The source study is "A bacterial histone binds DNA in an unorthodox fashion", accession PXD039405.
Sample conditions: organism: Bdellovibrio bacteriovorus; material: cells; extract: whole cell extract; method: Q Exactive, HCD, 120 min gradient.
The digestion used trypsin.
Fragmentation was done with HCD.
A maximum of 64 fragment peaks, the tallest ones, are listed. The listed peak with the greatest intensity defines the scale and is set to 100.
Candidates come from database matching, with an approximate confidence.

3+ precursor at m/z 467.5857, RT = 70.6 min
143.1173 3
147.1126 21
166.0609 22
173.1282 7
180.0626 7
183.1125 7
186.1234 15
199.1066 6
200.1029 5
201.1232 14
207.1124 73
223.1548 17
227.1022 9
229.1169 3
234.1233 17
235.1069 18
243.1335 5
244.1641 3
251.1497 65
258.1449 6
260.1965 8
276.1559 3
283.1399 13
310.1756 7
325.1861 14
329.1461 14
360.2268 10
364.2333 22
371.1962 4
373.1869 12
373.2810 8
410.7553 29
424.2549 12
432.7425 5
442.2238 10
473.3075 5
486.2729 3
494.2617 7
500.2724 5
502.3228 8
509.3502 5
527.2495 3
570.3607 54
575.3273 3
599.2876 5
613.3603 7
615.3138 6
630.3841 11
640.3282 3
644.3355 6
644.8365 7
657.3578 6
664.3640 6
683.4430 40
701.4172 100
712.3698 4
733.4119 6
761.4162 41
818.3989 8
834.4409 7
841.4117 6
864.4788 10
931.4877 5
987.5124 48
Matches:
- LN[Deamidated]GKPEPFQLEK [98%]
Mods: deamidation on N2
Monoisotopic mass: 1399.7347 Da
Intensity explained: 19%
Bonds covered: 7 of 11
Source protein: Pseudouridylate synthase (B9G79_03090, A0A1Z3N574)
Location: 147-158
Order taken from the database: G3-K4, P5-E6, F8-L10
Annotation: {"147.1126": "y1+", "199.1066": "b4-NH3++", "201.1232": "a2+", "229.1169": "b2+", "258.1449": "a3+", "276.1559": "y2+", "494.2617": "y8++", "500.2724": "y4-NH3+", "640.3282": "b6+", "644.3355": "y11++", "644.8365": "y11++ iso1", "664.3640": "y5+", "761.4162": "y6+", "987.5124": "y8+"}